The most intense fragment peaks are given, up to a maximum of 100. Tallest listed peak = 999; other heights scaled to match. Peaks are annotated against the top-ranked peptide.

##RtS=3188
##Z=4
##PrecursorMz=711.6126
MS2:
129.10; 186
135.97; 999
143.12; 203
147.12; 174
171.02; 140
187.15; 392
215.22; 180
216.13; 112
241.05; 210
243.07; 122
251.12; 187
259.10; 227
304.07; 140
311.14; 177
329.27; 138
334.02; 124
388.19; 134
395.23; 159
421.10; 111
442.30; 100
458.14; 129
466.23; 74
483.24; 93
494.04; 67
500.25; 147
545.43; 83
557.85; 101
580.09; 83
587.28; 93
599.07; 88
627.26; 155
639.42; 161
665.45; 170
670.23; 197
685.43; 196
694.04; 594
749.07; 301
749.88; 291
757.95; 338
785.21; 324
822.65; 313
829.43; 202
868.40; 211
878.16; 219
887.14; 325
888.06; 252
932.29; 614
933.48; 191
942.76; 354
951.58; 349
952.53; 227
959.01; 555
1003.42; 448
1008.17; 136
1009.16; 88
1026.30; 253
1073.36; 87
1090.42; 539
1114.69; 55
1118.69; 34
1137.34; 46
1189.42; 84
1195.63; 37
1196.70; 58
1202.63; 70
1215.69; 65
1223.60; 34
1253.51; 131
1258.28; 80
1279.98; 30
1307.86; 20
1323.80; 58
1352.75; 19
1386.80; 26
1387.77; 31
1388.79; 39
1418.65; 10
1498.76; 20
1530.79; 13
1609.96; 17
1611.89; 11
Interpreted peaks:
* 147.12 = y1 +K
* 388.19 = y3 +LK
* 1114.69 = y9
* 557.85 = y9++
* 1215.69 = y10 +T
* 1386.80 = y12 +GN
* 694.04 = y12++
* 822.65 = y14++ +EQ
* 887.14 = y15++ +E
* 951.58 = y16++ +E
* 1008.17 = y17++ +L
* 1137.34 = y19++ +EE
* 1258.28 = y21++ +LE
* 329.27 = b3 +ISQ
* 442.30 = b4 +L
* 829.43 = b7 +EEE
* 129.10 = y1-H2O
* 878.16 = y15-H2O++
* 311.14 = b3-H2O
* 665.45 = y11++ or b11++
* 749.07 = b13-H2O++ or y13-H2O++
* 757.95 = y13++ or b13++
* 942.76 = y16-H2O++ or b8
Likeliest peptide: ISQLEEELEEEQGNTELVNDRLKK (confidence 0.99)
Modified residues: none; Molecular formula: C119H199N33O47; Calculated monoisotopic mass: 2842.4196 Da; Precursor mass error: +0.6 ppm; Share of listed intensity explained: 32%; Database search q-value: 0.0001; Species: Xenopus laevis; Observed mass: 2842.421 Da

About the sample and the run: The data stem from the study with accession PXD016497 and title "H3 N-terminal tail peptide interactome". The specimen is from Xenopus laevis. Proteins were proteolysed with trypsin. Peptides were fragmented with HCD and the spectra were recorded on Orbitrap Fusion. Fragment tolerance: 0.5 m/z.